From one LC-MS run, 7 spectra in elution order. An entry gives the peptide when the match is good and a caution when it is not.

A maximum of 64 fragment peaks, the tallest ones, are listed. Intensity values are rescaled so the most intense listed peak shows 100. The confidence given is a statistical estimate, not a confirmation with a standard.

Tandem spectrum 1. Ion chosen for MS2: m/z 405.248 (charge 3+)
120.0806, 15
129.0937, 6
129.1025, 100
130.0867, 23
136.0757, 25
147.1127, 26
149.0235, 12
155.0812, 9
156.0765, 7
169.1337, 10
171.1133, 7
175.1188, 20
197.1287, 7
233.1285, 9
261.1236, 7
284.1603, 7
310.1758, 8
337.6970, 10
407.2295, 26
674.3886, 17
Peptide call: KSPVKPGIPYK (probable)
Peak annotations:
129.1025  y1-H2O
130.0867  y1-NH3
136.0757  imm(Y)
147.1127  y1
284.1603  internal SPV
310.1758  y2
337.6970  y6(2+)
407.2295  y3
674.3886  y6

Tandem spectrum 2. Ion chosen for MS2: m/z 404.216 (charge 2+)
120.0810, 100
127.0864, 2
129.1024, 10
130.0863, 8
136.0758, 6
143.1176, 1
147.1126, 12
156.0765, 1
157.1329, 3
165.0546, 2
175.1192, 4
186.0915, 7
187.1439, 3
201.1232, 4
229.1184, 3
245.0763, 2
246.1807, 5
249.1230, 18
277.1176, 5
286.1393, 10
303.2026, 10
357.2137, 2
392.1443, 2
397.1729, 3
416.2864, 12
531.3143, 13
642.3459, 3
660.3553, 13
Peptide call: FEDLGVK (secure)
Peak annotations:
120.0810  imm(F)
129.1024  y1-H2O
130.0863  y1-NH3
147.1126  y1
201.1232  internal DL-CO
229.1184  internal DL
245.0763  internal ED
246.1807  y2
249.1230  a2
277.1176  b2
286.1393  internal DLG
303.2026  y3
392.1443  b3
416.2864  y4
531.3143  y5
642.3459  y6-H2O
660.3553  y6

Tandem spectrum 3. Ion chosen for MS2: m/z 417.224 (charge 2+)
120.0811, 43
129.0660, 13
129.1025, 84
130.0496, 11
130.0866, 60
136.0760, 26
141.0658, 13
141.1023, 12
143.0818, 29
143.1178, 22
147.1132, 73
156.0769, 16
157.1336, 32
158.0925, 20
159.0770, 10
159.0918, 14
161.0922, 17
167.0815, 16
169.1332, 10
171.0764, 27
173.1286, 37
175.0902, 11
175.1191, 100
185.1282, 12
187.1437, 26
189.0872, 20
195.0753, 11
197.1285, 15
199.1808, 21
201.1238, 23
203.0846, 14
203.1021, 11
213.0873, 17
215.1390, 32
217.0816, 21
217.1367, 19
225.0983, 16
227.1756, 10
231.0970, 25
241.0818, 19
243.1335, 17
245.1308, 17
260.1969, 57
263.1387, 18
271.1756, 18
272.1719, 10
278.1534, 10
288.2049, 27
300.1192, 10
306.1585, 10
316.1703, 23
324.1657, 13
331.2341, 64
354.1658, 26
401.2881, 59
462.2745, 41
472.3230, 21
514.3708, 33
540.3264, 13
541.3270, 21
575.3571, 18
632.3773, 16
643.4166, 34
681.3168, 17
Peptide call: EELMALK (secure)
Peak annotations:
129.1025  y1-H2O
130.0866  y1-NH3
147.1132  y1
231.0970  a2
241.0818  b2-H2O
260.1969  y2
316.1703  internal LMA
331.2341  y3
354.1658  b3-H2O
462.2745  y4
575.3571  y5

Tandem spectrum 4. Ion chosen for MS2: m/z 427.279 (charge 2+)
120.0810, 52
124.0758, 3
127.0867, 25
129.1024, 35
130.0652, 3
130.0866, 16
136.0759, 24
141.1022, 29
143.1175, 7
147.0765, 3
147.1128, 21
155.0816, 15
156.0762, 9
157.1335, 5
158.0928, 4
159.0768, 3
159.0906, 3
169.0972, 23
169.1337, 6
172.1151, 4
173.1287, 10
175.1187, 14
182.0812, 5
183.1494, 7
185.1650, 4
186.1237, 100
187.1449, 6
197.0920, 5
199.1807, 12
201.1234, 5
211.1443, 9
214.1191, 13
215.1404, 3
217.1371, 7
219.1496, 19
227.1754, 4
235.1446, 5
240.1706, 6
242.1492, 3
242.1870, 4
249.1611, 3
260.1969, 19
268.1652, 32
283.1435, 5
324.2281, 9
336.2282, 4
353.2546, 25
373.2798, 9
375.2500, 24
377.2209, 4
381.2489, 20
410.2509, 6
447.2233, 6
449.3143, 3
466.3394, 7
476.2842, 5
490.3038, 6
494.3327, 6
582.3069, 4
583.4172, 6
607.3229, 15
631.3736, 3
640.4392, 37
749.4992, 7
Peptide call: NVGPLIIK (secure)
Peak annotations:
129.1024  y1-H2O
130.0866  y1-NH3
147.1128  y1
186.1237  a2
197.0920  b2-NH3
214.1191  b2
242.1870  y2-H2O
260.1969  y2
268.1652  internal GPL
324.2281  internal PLI
373.2798  y3
381.2489  internal GPLI
583.4172  y5
640.4392  y6

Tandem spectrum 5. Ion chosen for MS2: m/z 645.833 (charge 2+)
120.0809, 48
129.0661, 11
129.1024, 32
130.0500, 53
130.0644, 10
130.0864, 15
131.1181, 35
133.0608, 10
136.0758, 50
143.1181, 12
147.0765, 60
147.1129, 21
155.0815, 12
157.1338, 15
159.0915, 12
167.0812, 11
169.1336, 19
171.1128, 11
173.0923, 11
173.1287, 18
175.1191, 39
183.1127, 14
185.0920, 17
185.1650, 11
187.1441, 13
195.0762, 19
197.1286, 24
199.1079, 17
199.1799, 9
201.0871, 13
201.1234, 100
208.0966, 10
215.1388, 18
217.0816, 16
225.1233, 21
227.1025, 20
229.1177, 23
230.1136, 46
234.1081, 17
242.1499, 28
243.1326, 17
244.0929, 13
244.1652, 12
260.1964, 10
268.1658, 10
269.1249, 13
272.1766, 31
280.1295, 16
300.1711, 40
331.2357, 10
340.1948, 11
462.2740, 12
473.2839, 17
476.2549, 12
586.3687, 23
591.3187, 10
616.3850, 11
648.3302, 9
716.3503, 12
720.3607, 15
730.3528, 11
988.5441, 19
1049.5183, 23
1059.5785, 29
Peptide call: LQDTIEEMALK (probable)
Peak annotations:
129.1024  y1-H2O
130.0864  y1-NH3
147.1129  y1
225.1233  b2-NH3
242.1499  b2
260.1964  y2
331.2357  y3
462.2740  y4
591.3187  y5
720.3607  y6
1049.5183  y9

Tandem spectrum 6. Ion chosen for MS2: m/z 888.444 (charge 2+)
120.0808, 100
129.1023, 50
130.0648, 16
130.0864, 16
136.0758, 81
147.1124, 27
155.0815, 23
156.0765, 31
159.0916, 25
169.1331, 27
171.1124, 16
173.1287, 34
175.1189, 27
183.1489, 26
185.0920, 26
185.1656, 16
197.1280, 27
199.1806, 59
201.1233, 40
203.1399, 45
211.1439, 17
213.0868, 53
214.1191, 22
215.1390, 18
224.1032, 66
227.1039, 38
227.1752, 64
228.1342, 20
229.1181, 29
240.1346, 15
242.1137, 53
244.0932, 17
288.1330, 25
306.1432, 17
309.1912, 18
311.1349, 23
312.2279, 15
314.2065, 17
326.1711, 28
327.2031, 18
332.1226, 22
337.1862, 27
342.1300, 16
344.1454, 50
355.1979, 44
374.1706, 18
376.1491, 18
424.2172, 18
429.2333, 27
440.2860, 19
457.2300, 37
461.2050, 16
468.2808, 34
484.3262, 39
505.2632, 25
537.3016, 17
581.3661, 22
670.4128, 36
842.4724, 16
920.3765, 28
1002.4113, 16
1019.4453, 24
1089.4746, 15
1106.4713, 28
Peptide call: ASFANEDGQVSPGSLLLA (favoured)
Peak annotations:
120.0808  imm(F)
203.1399  y2
288.1330  b3-H2O
306.1432  b3
670.4128  y7
920.3765  b9
1002.4113  b10-NH3
1019.4453  b10
1106.4713  b11

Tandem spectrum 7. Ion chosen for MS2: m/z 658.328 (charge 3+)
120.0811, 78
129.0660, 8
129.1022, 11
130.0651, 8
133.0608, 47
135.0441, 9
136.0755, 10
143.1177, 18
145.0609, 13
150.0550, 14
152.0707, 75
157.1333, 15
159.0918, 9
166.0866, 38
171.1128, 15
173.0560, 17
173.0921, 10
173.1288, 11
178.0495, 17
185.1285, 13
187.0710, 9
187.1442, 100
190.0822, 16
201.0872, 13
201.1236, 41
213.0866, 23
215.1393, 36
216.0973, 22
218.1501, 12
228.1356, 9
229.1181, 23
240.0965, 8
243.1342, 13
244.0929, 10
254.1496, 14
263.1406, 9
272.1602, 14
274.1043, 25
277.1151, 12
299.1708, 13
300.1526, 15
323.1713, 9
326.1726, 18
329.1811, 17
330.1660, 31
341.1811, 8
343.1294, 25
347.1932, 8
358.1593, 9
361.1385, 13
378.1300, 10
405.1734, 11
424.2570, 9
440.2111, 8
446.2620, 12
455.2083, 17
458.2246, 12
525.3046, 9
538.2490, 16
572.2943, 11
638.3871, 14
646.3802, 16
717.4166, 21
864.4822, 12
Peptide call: TIDIEPDIETLLSQQSGN (favoured)
Peak annotations:
133.0608  y1
173.0560  y2-NH3
187.1442  a2
190.0822  y2
215.1393  b2
277.1151  y3
326.1726  internal PDI
329.1811  internal LSQ
330.1660  b3
358.1593  internal DIE
405.1734  y4
572.2943  b5

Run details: Organism(s): Mus musculus. Sample conditions: material: kidney mitochondrial membranes; genotype: Ndufs4 knockout (-/-); health: Leigh syndrome model; time: age 4-5 weeks. The peptides result from digestion with trypsin. Instrument used: Q Exactive HF. Fragmentation used: HCD.